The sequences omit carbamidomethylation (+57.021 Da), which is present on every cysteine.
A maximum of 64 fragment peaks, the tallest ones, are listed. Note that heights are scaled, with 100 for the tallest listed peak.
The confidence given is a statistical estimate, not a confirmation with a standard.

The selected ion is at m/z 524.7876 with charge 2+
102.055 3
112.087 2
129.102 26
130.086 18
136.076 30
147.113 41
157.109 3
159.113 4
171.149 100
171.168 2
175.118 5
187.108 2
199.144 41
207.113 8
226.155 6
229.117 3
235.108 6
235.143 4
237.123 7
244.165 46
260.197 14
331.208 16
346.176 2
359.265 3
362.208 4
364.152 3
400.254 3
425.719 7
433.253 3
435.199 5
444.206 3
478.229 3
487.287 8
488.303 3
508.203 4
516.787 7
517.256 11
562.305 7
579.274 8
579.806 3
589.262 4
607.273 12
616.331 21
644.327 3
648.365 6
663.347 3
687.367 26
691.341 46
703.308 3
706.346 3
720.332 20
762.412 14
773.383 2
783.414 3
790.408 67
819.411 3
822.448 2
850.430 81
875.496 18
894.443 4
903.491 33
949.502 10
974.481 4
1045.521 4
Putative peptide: VVYAESGVPK, probability 99%
Mods: none; Calculated monoisotopic mass: 1047.5601 Da; Error: +0.6 ppm; Intensity explained: 57%; Bonds covered: 9 of 9; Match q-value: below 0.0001; Stretches of unproven order: none
Ions assigned: 147.113 [y1], 244.165 [y2], 400.254 [y4], 487.287 [y5], 616.331 [y6], 687.367 [y7], 850.430 [y8], 425.719 [y8(2+)], 949.502 [y9], 199.144 [b2], 362.208 [b3], 706.346 [b7], 129.102 [y1-H2O], 130.086 [y1-NH3], 226.155 [y2-H2O], 235.143 [y5-H2O(2+)], 171.149 [a2], 207.113 [int(YA-CO)], 235.108 [int(YA)], 364.152 [int(YAE)], 102.055 [imm. E], 136.076 [imm. Y]

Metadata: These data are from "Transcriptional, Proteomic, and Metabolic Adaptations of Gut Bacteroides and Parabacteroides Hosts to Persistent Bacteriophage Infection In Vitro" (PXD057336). Protease: trypsin. Fragmentation by HCD; spectra measured on Orbitrap Exploris 480.